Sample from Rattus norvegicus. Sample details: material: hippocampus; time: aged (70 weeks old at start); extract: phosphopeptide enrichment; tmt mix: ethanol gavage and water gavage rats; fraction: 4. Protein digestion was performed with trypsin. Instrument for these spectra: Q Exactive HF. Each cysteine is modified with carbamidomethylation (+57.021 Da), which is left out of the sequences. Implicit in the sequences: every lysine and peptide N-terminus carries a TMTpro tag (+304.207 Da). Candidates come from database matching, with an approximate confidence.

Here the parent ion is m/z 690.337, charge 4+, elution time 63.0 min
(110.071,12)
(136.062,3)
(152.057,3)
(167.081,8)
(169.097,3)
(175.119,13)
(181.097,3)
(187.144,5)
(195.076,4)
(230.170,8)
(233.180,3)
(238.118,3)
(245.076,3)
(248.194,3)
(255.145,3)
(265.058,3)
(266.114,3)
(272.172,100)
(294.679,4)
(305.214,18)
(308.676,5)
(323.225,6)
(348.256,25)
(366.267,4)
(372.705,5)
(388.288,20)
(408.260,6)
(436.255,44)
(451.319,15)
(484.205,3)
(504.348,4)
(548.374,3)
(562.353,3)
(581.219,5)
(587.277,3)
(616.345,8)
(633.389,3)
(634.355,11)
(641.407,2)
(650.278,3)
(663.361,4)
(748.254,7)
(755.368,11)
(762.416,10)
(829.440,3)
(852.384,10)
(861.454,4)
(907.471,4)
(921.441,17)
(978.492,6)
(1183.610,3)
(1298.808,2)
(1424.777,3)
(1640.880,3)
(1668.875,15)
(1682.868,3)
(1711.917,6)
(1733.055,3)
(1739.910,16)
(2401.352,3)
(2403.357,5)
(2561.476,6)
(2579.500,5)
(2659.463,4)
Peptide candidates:
1. MPTQTDEEKAPS[+79.9663]PAAEDPR, 0.99
Modifications: phosphorylation on S12
Molecular formula: C101[13C]14H187N26[15N]4O43PS
Theoretical neutral mass: 2757.3178 Da
Bond coverage: 10 of 18
From protein: Metastasis associated 1 family, member 3 (Mta3, A0A0G2JTK6)
Protein positions: 418-436
Protein's organism: Rattus norvegicus
Precursor neutral mass: 2757.319 Da
Order not shown by the fragments: P2-T3, T5-D6, E7-K9, P11-S12, P13-A14, A15-D17
Annotated peaks:
(110.071,12) [?]
(136.062,3) [?]
(152.057,3) [?]
(167.081,8) [?]
(169.097,3) [int(AP)]
(175.119,13) [y1]
(181.097,3) [?]
(187.144,5) [?]
(195.076,4) [?]
(230.170,8) [?]
(233.180,3) [?]
(238.118,3) [?]
(245.076,3) [int(DE)]
(248.194,3) [?]
(255.145,3) [y2-NH3]
(265.058,3) [int(PS[+79.9663])]
(266.114,3) [?]
(272.172,100) [y2]
(294.679,4) [?]
(305.214,18) [intact tag]
(308.676,5) [?]
(323.225,6) [?]
(348.256,25) [?]
(366.267,4) [?]
(372.705,5) [?]
(388.288,20) [?]
(408.260,6) [a1]
(436.255,44) [b1]
(451.319,15) [?]
(484.205,3) [int(PAAED)]
(504.348,4) [int(KA)]
(548.374,3) [?]
(562.353,3) [int(EK)]
(581.219,5) [?]
(587.277,3) [y5]
(616.345,8) [b3-H2O]
(633.389,3) [int(EKA)]
(634.355,11) [b3]
(641.407,2) [?]
(650.278,3) [?]
(663.361,4) [?]
(748.254,7) [?]
(755.368,11) [y7]
(762.416,10) [b4]
(829.440,3) [?]
(852.384,10) [?]
(861.454,4) [b10-H2O^2]
(907.471,4) [?]
(921.441,17) [y9-H3PO4]
(978.492,6) [b6]
(1183.610,3) [?]
(1298.808,2) [?]
(1424.777,3) [y11-H3PO4]
(1640.880,3) [a9]
(1668.875,15) [b9]
(1682.868,3) [y13-H3PO4]
(1711.917,6) [a10]
(1733.055,3) [?]
(1739.910,16) [b10]
(2401.352,3) [?]
(2403.357,5) [?]
(2561.476,6) [?]
(2579.500,5) [?]
(2659.463,4) [?]